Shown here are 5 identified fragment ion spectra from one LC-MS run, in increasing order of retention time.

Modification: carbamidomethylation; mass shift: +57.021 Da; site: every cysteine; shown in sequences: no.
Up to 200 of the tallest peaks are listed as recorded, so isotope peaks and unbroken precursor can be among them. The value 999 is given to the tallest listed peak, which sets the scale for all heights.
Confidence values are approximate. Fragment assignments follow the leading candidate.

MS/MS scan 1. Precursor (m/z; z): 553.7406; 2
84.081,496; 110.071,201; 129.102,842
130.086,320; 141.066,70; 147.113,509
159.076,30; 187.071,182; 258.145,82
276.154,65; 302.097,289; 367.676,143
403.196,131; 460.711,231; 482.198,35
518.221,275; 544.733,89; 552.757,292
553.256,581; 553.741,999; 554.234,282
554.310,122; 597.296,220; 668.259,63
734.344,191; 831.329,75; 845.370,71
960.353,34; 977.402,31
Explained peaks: imm K-NH3 = 84.081 | imm H = 110.071 | y1-H2O = 129.102 | y1-NH3 = 130.086 | y1 = 147.113 | a2 = 159.076 | b2 = 187.071 | y2-H2O = 258.145 | y2 = 276.154 | b3 = 302.097 | y6^2 = 367.676 | y7^2 = 403.196 | y8^2 = 460.711 | y9^2 = 518.221 | prec-H2O^2 = 544.733 | prec^2 = 553.741 | y5 = 597.296 | b7 = 668.259 | y6 = 734.344 | b8 = 831.329 | b9 = 960.353
Peptide call: ADDAHSAYEK
Conf.: almost certain
Other contenders: nothing close
Monoisotopic mass: 1105.4676 Da; Bonds covered: 8 of 9; From protein: Ancillary SecYEG translocon subunit (PP_0855, Q88PJ5)

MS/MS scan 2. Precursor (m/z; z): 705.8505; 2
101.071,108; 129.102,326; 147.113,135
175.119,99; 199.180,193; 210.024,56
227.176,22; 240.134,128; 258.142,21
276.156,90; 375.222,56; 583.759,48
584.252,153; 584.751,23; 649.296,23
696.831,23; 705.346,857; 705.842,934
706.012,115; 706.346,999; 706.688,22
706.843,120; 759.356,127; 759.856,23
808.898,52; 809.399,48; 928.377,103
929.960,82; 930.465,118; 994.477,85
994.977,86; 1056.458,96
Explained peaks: imm Q = 101.071 | y1-H2O = 129.102 | y1 = 147.113 | a2 = 199.180 | b2 = 227.176 | y2-H2O = 258.142 | y2 = 276.156 | y3 = 375.222 | y9-H2O^2 = 583.759 | y9-NH3^2 = 584.252 | y9-NH3^2+i = 584.751 | y10^2 = 649.296 | prec-H2O^2 = 696.831 | y7 = 928.377 | y8 = 1056.458
Peptide call: LLQKCDYDVEK
Conf.: almost certain
Other contenders: nothing close
Monoisotopic mass: 1409.6861 Da; Bonds covered: 7 of 10; From protein: ATP-dependent Clp protease ATP-binding subunit ClpX (clpX, Q88KI9)

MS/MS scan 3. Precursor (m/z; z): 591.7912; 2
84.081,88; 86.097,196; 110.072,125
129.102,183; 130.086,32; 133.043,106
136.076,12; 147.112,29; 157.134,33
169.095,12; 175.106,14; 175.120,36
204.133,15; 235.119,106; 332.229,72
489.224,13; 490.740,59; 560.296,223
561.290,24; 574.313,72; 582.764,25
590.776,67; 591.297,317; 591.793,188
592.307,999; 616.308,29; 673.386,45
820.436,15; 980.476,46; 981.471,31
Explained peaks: imm K-NH3 = 84.081 | imm L/I = 86.097 | y1-H2O = 129.102 | y1-NH3 = 130.086 | imm C(cam) = 133.043 | y1 = 147.112 | a2 = 175.106 | y7^2 = 490.740 | y4 = 560.296 | y5 = 673.386 | y6 = 820.436 | y7 = 980.476 | y7+i = 981.471
Peptide call: TTCFLPCRK
Conf.: almost certain
Other contenders: nothing close
Monoisotopic mass: 1181.5685 Da; Bonds covered: 5 of 8; From protein: Acylneuraminate cytidylyltransferase (PP_1790, Q88LY6)

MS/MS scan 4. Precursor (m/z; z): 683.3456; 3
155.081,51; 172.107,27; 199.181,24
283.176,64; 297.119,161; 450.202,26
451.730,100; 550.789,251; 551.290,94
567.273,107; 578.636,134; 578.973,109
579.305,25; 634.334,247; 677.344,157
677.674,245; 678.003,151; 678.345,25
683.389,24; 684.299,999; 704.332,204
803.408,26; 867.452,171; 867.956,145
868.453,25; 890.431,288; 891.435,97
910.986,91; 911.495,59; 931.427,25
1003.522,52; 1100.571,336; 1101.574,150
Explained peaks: int PG = 155.081 | a2 = 172.107 | int PGK = 283.176 | b3-H2O = 297.119 | y9^2 = 550.789 | y9^2+i = 551.290 | y4 = 567.273 | y15^3 = 578.636 | y15^3+i = 578.973 | y15^3+2i = 579.305 | int PGKGFF = 634.334 | prec-H2O^3 = 677.344 | prec-NH3^3 = 677.674 | prec-NH3^3+i = 678.003 | y5 = 704.332 | y6 = 803.408 | y15^2 = 867.452 | y15^2+i = 867.956 | y15^2+2i = 868.453 | y7 = 890.431 | y7+i = 891.435 | b9-NH3 = 931.427 | y8 = 1003.522 | y9 = 1100.571 | y9+i = 1101.574
Peptide call: QADPGKGFFPLSVHYQEK
Conf.: highly likely
Other contenders: nothing close
Monoisotopic mass: 2047.0163 Da; Bonds covered: 7 of 17; From protein: Polyribonucleotide nucleotidyltransferase (pnp, Q88DW0)

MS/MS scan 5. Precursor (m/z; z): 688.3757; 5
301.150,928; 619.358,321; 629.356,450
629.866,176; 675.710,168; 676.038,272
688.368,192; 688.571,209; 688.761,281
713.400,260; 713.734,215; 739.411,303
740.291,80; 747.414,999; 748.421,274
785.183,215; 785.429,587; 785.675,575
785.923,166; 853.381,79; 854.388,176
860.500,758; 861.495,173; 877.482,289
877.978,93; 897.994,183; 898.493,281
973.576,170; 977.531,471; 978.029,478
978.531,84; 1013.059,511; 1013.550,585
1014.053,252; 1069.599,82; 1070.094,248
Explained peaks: b3 = 301.150 | y5 = 619.358 | y10^2 = 629.356 | y18^3 = 675.710 | y18^3+i = 676.038 | prec^5 = 688.368 | prec^5+i = 688.571 | y19^3 = 713.400 | y19^3+i = 713.734 | y6 = 747.414 | y6+i = 748.421 | y7 = 860.500 | y15^2 = 877.482 | y15^2+i = 877.978 | y8 = 973.576 | y17^2 = 977.531 | y17^2+i = 978.029 | y17^2+2i = 978.531 | y18^2 = 1013.059 | y19^2 = 1069.599
Peptide call: GKDPSPKDYQALLASIAGRPDFHLIQTVMLR
Conf.: highly likely
Other contenders: nothing close
Monoisotopic mass: 3436.8289 Da; Bonds covered: 10 of 30; From protein: Ribonuclease R (rnr, Q88DE6)

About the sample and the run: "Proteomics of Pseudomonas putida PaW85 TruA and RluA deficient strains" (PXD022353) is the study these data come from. Sampled organism(s): Pseudomonas putida KT2440. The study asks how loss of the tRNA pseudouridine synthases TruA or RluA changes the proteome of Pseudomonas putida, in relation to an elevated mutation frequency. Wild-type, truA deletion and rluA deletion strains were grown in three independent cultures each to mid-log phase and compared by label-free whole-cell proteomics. Conditions of this sample: strain: PaW85 (KT2440 isogenic); material: whole cells; genotype: wild type; medium: M9 glucose + casamino acids; time: mid-log phase. Digested with trypsin. Measurements were performed with LTQ Orbitrap XL as the instrument.